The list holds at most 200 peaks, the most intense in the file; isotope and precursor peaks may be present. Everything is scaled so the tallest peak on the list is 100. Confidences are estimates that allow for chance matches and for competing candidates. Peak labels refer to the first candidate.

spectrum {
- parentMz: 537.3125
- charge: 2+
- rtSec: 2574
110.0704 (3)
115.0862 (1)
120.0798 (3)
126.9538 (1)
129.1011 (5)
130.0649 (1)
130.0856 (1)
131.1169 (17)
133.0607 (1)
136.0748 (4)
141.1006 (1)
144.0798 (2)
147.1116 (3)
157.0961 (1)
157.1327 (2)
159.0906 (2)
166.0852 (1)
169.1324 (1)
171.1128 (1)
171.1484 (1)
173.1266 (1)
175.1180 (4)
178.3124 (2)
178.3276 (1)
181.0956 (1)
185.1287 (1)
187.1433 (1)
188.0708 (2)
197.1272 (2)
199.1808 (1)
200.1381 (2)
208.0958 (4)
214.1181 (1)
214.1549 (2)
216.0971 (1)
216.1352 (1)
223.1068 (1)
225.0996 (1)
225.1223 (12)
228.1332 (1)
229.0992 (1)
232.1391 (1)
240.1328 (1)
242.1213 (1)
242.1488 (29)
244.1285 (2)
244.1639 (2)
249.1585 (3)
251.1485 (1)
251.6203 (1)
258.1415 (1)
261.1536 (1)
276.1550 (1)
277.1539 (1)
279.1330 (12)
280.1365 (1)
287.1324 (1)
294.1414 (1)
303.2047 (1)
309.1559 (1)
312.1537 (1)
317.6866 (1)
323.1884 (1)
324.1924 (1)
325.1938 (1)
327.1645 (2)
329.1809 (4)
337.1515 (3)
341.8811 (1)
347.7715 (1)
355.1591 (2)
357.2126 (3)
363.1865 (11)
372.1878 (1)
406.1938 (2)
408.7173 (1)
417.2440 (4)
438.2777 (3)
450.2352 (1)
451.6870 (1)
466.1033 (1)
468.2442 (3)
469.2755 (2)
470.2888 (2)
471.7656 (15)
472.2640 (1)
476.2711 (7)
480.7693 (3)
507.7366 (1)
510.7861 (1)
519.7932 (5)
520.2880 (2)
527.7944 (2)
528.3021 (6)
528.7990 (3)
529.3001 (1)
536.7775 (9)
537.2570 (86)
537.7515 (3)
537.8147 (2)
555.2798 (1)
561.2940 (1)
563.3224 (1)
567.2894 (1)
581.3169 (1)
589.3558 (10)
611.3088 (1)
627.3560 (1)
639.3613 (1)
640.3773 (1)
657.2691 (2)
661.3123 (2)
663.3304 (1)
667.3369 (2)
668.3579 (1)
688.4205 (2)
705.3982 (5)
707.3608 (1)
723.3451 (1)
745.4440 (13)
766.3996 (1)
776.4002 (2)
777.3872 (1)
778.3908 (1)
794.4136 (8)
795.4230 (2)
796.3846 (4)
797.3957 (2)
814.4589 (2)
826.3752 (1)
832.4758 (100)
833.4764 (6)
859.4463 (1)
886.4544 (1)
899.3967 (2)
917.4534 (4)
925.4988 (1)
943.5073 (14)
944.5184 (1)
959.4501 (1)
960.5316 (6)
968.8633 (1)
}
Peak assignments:
129.1011: y1-H2O
130.0856: y1-NH3
147.1116: y1
157.0961: internal-GV
214.1549: a2
216.0971: internal-QS
225.1223: b2-NH3
242.1488: b2
244.1285: internal-SGV
258.1415: y2-H2O
276.1550: y2
312.1537: b3-NH3
329.1809: b3
357.2126: internal-SGVL
363.1865: y3
372.1878: internal-QSGV
468.2442: b5-NH3
471.7656: y9-H2O^2
472.2640: y9-H2O^2 iso1
476.2711: y4
480.7693: y9^2
528.3021: parent-H2O^2
528.7990: parent-H2O^2 iso1
529.3001: parent-H2O^2 iso2
589.3558: y5
688.4205: y6
745.4440: y7
814.4589: y8-H2O
832.4758: y8
833.4764: y8 iso1
943.5073: y9-NH3
944.5184: y9-NH3 iso1
960.5316: y9
Proposed sequence: LQSGVLLSEK
Match confidence: 99%
Mass error: -2.2 ppm; Observed mass: 1072.610 Da

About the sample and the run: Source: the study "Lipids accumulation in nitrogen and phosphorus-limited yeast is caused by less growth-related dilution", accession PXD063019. The study's record names Yarrowia lipolytica and Rhodotorula toruloides. Recorded for this sample: strain: IFO0880; material: cells; method: label-free data-dependent acquisition, Orbitrap Fusion Lumos. The protein sample was treated with trypsin for digestion. These are HCD spectra.